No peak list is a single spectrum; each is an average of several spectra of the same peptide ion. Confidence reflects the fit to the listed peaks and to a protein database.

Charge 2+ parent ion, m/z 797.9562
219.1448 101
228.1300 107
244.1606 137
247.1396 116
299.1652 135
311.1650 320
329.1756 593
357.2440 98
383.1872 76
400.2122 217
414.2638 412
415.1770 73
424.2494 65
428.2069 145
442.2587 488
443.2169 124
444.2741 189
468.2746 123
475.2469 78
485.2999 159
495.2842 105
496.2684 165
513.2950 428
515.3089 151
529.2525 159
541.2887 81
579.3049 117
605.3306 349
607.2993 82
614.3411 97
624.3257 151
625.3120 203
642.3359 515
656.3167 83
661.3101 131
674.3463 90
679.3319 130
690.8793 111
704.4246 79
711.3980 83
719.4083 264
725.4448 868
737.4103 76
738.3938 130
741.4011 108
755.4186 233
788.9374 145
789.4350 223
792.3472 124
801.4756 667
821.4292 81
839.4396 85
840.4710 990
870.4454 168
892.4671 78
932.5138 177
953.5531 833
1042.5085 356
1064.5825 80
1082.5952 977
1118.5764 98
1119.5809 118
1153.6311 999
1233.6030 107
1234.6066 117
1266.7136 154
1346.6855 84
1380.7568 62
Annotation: 228.1300: int NL | 244.1606: y(2)+ | 299.1652: int NLA | 311.1650: b(3)-H2O+ | 329.1756: b(3)+ | 357.2440: y(3)+ | 400.2122: int TNLA | 414.2638: a(4)+ | 424.2494: b(4)-H2O+ | 428.2069: int NLAE | 442.2587: b(4)+ | 444.2741: y(4)+ | 468.2746: y(9)-H2O++ | 485.2999: a(5)+ | 495.2842: b(5)-H2O+ | 496.2684: b(5)-NH3+ | 513.2950: b(5)+ | 515.3089: y(5)+ | 614.3411: a(6)+ | 624.3257: b(6)-H2O+ | 625.3120: b(6)-NH3+ | 642.3359: b(6)+ | 690.8793: y(13)++ | 725.4448: y(7)+ | 737.4103: b(7)-H2O+ | 738.3938: b(7)-NH3+ | 741.4011: y(14)++ | 755.4186: b(7)+ | 788.9374: p-H2O++ | 789.4350: p-NH3++ | 840.4710: y(8)+ | 870.4454: b(8)+ | 953.5531: y(9)+ | 1064.5825: y(10)-H2O+ | 1082.5952: y(10)+ | 1153.6311: y(11)+ | 1266.7136: y(12)+ | 1380.7568: y(13)+
Putative IDs:
* LTNLAEIDPLASLPK, near certain
Chemical formula: C72H123N17O23 | Calculated monoisotopic mass: 1593.8978 Da | Explained intensity: 72% | Bonds covered: 12 of 14 | Stretches of unproven order: P9-L10, P14-K15

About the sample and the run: Sample: Zea mays. Tandem mass spectra were obtained by CID.